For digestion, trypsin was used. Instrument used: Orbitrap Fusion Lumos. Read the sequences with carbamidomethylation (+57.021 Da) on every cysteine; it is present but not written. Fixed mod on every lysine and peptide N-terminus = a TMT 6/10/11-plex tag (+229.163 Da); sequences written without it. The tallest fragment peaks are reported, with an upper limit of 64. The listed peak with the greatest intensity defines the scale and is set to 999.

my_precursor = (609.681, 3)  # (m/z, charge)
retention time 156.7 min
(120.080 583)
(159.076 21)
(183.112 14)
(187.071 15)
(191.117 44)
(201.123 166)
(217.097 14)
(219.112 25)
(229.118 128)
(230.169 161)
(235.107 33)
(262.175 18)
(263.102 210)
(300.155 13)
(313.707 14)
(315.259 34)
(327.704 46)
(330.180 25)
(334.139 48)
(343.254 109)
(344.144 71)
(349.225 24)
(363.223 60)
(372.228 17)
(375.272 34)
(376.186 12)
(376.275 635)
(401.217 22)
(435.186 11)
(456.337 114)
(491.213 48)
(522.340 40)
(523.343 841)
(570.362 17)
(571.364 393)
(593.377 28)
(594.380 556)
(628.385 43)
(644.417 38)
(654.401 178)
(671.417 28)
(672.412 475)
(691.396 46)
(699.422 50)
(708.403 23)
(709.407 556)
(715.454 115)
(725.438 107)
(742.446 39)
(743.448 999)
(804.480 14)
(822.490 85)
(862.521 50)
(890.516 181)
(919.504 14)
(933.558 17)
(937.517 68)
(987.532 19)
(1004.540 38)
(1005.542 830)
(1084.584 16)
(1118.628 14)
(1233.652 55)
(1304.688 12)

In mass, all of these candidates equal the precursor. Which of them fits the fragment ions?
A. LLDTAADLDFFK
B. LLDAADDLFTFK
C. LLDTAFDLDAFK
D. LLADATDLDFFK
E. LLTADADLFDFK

LLDTAFDLDAFK, listed as C. Matching the b and y ions to the spectrum gives 10 for A, 7 for B, 18 for C, 6 for D and 8 for E.

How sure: 99%
Peak assignments:
  120.080 immonium F
  159.076 internal DA-CO
  187.071 internal DA
  191.117 internal AF-CO
  201.123 internal LD-CO
  219.112 internal AF
  229.118 internal LD
  230.169 whole tag
  235.107 internal FD-CO
  262.175 y2++
  263.102 internal FD
  300.155 internal LDA
  315.259 a1+
  334.139 internal AFD
  343.254 b1+
  344.144 internal DLD
  376.186 internal FDL
  376.275 y1+
  435.186 internal DTAF
  456.337 b2+
  491.213 internal FDLD
  523.343 y2+
  571.364 b3+
  594.380 y3+
  644.417 a4+
  654.401 b4-H2O+
  672.412 b4+
  691.396 y4-H2O+
  709.407 y4+
  715.454 a5+
  725.438 b5-H2O+
  743.448 b5+
  804.480 y5-H2O+
  822.490 y5+
  862.521 a6+
  890.516 b6+
  919.504 y6-H2O+
  937.517 y6+
  987.532 b7-H2O+
  1005.542 b7+
  1084.584 y7+
  1118.628 b8+
  1233.652 b9+
  1304.688 b10+